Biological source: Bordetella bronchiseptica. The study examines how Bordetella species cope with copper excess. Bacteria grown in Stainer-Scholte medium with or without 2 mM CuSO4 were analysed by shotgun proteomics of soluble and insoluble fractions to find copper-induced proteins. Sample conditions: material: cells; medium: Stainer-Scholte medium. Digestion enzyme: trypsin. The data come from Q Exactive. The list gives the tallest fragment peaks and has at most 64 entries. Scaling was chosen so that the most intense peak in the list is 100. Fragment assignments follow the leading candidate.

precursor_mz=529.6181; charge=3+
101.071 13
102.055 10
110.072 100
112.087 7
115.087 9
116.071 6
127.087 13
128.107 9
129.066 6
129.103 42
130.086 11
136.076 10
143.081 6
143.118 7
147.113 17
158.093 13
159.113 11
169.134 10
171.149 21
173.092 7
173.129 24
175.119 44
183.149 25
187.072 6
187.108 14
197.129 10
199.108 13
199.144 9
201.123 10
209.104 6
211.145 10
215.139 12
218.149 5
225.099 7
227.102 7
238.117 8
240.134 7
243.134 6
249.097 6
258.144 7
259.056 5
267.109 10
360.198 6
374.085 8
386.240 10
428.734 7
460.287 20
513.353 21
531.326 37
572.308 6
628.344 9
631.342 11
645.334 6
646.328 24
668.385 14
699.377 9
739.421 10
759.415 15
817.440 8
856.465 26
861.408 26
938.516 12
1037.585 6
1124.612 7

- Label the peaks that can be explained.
  y1 at 175.119, y4 at 460.287, y5 at 531.326, y6 at 668.385, y7 at 739.421, y9 at 938.516, y10 at 1037.585, y11 at 1124.612, y12²⁺ at 631.342, b2 at 197.129, y1-NH3 at 158.093, a2 at 169.134, internal SVA-H2O at 240.134, internal SVA at 258.144, immonium Q at 101.071, immonium E at 102.055, immonium H at 110.072, immonium R-NH3 at 112.087

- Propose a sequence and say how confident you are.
  VPEHSVAQAHAAITR, probability 0.99

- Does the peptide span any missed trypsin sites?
  Missed cleavages: none.